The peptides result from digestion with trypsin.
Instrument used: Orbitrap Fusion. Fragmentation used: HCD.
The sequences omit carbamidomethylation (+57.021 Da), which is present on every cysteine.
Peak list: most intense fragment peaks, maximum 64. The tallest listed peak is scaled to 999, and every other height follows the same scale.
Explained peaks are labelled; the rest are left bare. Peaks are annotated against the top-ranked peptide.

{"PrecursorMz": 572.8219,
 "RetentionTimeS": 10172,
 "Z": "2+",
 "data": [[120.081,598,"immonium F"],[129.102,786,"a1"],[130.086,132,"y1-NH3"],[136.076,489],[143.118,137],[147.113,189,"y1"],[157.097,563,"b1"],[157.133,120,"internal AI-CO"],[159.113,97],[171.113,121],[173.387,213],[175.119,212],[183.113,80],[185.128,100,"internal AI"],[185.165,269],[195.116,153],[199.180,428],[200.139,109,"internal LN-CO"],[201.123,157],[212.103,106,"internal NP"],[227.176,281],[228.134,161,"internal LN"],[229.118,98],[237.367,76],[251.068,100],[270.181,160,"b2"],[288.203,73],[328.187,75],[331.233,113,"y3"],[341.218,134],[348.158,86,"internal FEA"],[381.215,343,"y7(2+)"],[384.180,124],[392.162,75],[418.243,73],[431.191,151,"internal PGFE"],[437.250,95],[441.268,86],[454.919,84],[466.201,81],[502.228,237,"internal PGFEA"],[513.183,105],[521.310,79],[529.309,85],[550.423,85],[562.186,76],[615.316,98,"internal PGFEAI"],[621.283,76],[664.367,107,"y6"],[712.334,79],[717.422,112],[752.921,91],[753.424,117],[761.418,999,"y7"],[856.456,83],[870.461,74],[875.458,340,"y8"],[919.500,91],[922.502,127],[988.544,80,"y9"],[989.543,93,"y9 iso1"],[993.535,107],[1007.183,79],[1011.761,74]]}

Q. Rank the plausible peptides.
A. [+43.0058]-LLNPGFEAIK
Estimated confidence: highly likely

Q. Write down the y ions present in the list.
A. y1, y3, y6, y7, y8 and y9.